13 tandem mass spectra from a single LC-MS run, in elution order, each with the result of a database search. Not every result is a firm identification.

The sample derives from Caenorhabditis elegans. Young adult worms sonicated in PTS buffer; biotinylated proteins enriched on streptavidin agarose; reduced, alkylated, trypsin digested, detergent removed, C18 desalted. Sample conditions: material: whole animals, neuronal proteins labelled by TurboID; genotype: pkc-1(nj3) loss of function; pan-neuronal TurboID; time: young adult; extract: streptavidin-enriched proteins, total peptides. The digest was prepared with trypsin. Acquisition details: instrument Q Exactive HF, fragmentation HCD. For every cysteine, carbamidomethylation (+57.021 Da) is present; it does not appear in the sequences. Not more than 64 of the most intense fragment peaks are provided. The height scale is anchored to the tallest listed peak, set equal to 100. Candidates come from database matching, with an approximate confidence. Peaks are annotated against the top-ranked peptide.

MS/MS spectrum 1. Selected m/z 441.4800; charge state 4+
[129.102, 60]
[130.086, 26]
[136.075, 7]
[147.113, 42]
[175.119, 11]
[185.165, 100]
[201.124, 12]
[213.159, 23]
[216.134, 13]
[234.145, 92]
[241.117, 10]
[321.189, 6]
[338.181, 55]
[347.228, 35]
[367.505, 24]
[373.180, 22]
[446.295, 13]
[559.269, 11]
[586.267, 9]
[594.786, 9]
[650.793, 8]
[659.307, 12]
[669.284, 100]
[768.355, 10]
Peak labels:
m/z 147.113: y1 +K
m/z 234.145: y2 +S
m/z 347.228: y3 +I
m/z 446.295: y4 +V
m/z 559.269: b9++
m/z 373.180: b9+++
m/z 594.786: b10++ +A
m/z 659.307: b11++ +E
m/z 129.102: y1-H2O
m/z 130.086: y1-NH3
m/z 216.134: y2-H2O
m/z 241.117: b2-NH3
m/z 586.267: b10-NH3++
m/z 650.793: b11-NH3++
m/z 185.165: int. VL-CO
m/z 201.124: int. IS
m/z 213.159: int. VL
Candidate: KEVLEHEHDAEVISK
Reliability: 0.90
Alternative assignments: n/a
Share of listed intensity explained: 70% | Observed mass: 1761.891 Da | Residues whose order the peaks leave open: K1-D9

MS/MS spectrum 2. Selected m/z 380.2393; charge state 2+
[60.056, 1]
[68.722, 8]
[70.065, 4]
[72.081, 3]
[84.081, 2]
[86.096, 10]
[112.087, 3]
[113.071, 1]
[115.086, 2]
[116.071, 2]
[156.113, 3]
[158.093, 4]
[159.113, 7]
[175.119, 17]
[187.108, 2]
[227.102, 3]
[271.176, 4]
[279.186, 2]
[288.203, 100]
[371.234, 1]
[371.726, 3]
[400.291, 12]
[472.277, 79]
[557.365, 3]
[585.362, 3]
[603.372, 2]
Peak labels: none
Candidate: no confident match
Observed mass: 758.464 Da

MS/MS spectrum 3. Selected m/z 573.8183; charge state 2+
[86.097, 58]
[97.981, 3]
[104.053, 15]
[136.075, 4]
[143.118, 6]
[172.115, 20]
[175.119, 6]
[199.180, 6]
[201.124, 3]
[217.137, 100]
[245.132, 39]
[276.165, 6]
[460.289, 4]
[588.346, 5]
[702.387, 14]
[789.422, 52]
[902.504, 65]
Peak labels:
m/z 175.119: y1 +R
m/z 276.165: y2 +T
m/z 460.289: y4 +AI
m/z 588.346: y5 +Q
m/z 702.387: y6 +N
m/z 789.422: y7 +S
m/z 902.504: y8 +I
m/z 245.132: b2 +MI
m/z 217.137: a2
m/z 201.124: int. IS
m/z 86.097: imm L/I
m/z 104.053: imm M
Candidate: MIISNQAITR
Reliability: 0.99
Alternative assignments: n/a
Share of listed intensity explained: 91% | Observed mass: 1145.622 Da | Residues whose order the peaks leave open: M1-I2, A7-I8

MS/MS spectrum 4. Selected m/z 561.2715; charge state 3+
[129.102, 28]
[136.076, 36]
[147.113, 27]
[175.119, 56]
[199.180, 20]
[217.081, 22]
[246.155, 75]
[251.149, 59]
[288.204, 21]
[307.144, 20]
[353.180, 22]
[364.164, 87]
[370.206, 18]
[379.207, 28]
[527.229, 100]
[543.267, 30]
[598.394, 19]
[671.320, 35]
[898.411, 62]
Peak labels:
m/z 147.113: y1 +K
m/z 307.144: y2 +C
m/z 364.164: y3 +G
m/z 527.229: y4 +Y
m/z 898.411: y8
m/z 251.149: b2 +LH
m/z 379.207: b3 +Q
m/z 671.320: b5 +YE
m/z 129.102: y1-H2O
m/z 136.076: imm Y
Candidate: LHQYEISGNIYGCK
Reliability: 0.99
Alternative assignments: n/a
Share of listed intensity explained: 63% | Observed mass: 1680.793 Da | Residues whose order the peaks leave open: L1-H2, Y4-E5, S7-I10

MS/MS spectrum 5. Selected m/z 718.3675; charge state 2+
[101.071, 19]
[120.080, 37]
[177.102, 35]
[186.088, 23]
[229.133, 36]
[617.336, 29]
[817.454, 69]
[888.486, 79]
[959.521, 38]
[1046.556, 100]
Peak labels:
m/z 617.336: y6
m/z 817.454: y8 +SI
m/z 888.486: y9 +A
m/z 959.521: y10 +A
m/z 1046.556: y11 +S
m/z 177.102: a2
m/z 186.088: int. GQ
m/z 101.071: imm Q
m/z 120.080: imm F
Candidate: GFGQSAASIANTGVR
Reliability: 0.90
Alternative assignments: n/a
Share of listed intensity explained: 92% | Observed mass: 1434.720 Da | Residues whose order the peaks leave open: G1-Q4, S8-I9, A10-R15

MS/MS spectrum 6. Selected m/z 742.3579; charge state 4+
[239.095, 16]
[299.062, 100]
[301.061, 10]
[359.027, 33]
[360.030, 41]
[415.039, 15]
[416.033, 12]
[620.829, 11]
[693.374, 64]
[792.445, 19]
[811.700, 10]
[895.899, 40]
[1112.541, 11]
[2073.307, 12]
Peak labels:
m/z 693.374: y7
m/z 792.445: y8 +V
m/z 895.899: b16++
Candidate: KQAEYEAADARDQANEANAQVSSLTSAK
Reliability: 0.60
Alternative assignments: n/a
Observed mass: 2965.402 Da

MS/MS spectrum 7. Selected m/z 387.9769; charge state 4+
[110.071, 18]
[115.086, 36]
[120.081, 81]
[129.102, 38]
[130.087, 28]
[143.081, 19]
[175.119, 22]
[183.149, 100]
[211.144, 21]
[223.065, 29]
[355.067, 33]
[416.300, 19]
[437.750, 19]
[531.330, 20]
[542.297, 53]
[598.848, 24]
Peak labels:
m/z 175.119: y1 +R
m/z 416.300: y3 +KL
m/z 531.330: y4 +D
m/z 542.297: y9++
m/z 598.848: y10++ +I
m/z 143.081: b2 +AA
m/z 115.086: a2
m/z 110.071: imm H
Candidate: AALPISSHQLDKLR
Reliability: 0.90
Alternative assignments: n/a
Share of listed intensity explained: 38% | Observed mass: 1547.878 Da | Residues whose order the peaks leave open: L3-P4, S6-L10, K12-L13

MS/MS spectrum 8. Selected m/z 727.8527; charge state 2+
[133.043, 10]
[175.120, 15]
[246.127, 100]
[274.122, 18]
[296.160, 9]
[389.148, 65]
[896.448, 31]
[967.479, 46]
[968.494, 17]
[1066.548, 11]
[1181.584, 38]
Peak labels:
m/z 175.120: y1 +R
m/z 896.448: y7
m/z 967.479: y8 +A
m/z 1066.548: y9 +V
m/z 1181.584: y10 +D
m/z 274.122: b2 +CL
m/z 389.148: b3 +D
m/z 133.043: a1
m/z 246.127: a2
Candidate: CLDVATQYSLER
Reliability: 0.90
Alternative assignments: n/a
Share of listed intensity explained: 93% | Observed mass: 1453.691 Da | Residues whose order the peaks leave open: C1-L2, T6-E11

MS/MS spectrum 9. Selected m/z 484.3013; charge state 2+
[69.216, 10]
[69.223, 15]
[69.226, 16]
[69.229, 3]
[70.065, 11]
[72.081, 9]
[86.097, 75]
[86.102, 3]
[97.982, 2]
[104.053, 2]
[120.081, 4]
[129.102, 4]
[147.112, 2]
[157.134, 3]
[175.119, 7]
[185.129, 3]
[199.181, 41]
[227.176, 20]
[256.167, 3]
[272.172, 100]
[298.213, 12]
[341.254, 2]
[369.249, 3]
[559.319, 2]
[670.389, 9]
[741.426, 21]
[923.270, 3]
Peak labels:
m/z 175.119: y1 +R
m/z 272.172: y2 +P
m/z 670.389: y6
m/z 741.426: y7 +A
m/z 227.176: b2 +LL
m/z 298.213: b3 +A
m/z 369.249: b4 +A
m/z 199.181: a2
m/z 341.254: a4
m/z 157.134: int. LA-CO
m/z 185.129: int. LA
m/z 256.167: int. LAA
m/z 70.065: imm P
m/z 72.081: imm V
m/z 86.097: imm L/I
Candidate: LLAALVDPR
Reliability: 0.99
Alternative assignments: n/a
Share of listed intensity explained: 83% | Observed mass: 966.588 Da | Residues whose order the peaks leave open: L5-D7

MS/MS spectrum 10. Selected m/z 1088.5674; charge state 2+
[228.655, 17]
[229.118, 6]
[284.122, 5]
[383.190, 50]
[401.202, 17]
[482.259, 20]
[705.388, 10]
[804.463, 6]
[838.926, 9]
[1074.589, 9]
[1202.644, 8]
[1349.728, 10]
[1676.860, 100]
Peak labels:
m/z 705.388: y6
m/z 804.463: y7 +V
m/z 1074.589: y10 +GNV
m/z 1202.644: y11 +Q
m/z 1349.728: y12 +F
m/z 1676.860: y15 +PTE
m/z 838.926: y15++
m/z 229.118: b2 +VE
m/z 401.202: b4 +AT
m/z 383.190: b4-H2O
m/z 482.259: b5-H2O
Candidate: VEATVPTEFQGNVVTSLTQR
Reliability: 0.90
Alternative assignments: n/a
Share of listed intensity explained: 92% | Observed mass: 2175.120 Da | Residues whose order the peaks leave open: V1-E2, A3-T4, P6-E8, G11-V13, T15-R20

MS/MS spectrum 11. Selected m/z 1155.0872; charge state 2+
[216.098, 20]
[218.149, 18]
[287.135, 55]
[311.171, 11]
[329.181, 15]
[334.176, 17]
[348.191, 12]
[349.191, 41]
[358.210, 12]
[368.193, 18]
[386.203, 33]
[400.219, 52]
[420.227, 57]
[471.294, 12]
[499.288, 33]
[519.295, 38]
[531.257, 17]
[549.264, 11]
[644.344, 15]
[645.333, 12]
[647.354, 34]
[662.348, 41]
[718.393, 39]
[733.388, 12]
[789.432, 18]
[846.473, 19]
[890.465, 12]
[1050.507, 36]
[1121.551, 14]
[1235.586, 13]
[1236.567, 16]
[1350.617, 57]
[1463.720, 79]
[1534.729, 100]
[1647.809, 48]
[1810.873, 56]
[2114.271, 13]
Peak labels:
m/z 218.149: y2 +AK
m/z 349.191: y3 +M
m/z 420.227: y4 +A
m/z 519.295: y5 +V
m/z 647.354: y6 +Q
m/z 718.393: y7 +A
m/z 789.432: y8 +A
m/z 890.465: y9 +T
m/z 1050.507: y10 +C
m/z 1121.551: y11 +A
m/z 1235.586: y12 +N
m/z 1350.617: y13 +D
m/z 1534.729: y15 +AL
m/z 1647.809: y16 +L
m/z 1810.873: y17 +Y
m/z 329.181: b3 +ISQ
m/z 400.219: b4 +A
m/z 499.288: b5 +V
m/z 662.348: b6 +Y
m/z 846.473: b8 +LA
m/z 311.171: b3-H2O
m/z 644.344: b6-H2O
m/z 645.333: b6-NH3
m/z 471.294: a5
m/z 216.098: int. SQ
m/z 287.135: int. SQA
m/z 334.176: int. AVY
m/z 348.191: int. YLA
m/z 386.203: int. SQAV
Candidate: ISQAVYLALDNACTAAQVAMAK
Reliability: 0.99
Alternative assignments: n/a
Share of listed intensity explained: 84% | Observed mass: 2308.160 Da | Residues whose order the peaks leave open: I1-Q3, A21-K22

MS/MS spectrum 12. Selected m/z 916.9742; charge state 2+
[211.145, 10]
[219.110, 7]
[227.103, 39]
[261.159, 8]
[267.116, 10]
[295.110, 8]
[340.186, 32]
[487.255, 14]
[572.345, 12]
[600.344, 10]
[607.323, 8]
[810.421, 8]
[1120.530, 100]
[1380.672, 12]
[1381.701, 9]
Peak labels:
m/z 607.323: y5
m/z 1120.530: y10
m/z 1380.672: y12 +FI
m/z 211.145: b2 +LP
m/z 340.186: b3 +E
m/z 600.344: b5 +IF
m/z 572.345: a5
m/z 227.103: int. PE
m/z 261.159: int. IF
m/z 487.255: int. PEIF
Candidate: LPEIFIPETADVFEGR
Reliability: 0.90
Alternative assignments: n/a
Share of listed intensity explained: 85% | Observed mass: 1831.934 Da | Residues whose order the peaks leave open: L1-P2, P7-D11, V12-R16

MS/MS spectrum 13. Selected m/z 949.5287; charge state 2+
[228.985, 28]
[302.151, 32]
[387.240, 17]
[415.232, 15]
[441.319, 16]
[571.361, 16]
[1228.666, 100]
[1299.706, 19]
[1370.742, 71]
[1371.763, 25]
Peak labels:
m/z 1228.666: y10
m/z 1299.706: y11 +A
m/z 1370.742: y12 +A
m/z 302.151: b3 +GPF
m/z 415.232: b4 +L
m/z 387.240: a4
Candidate: GPFLIAAPLSTIINWER
Reliability: 0.90
Alternative assignments: n/a
Share of listed intensity explained: 75% | Observed mass: 1897.043 Da | Residues whose order the peaks leave open: G1-F3, P8-R17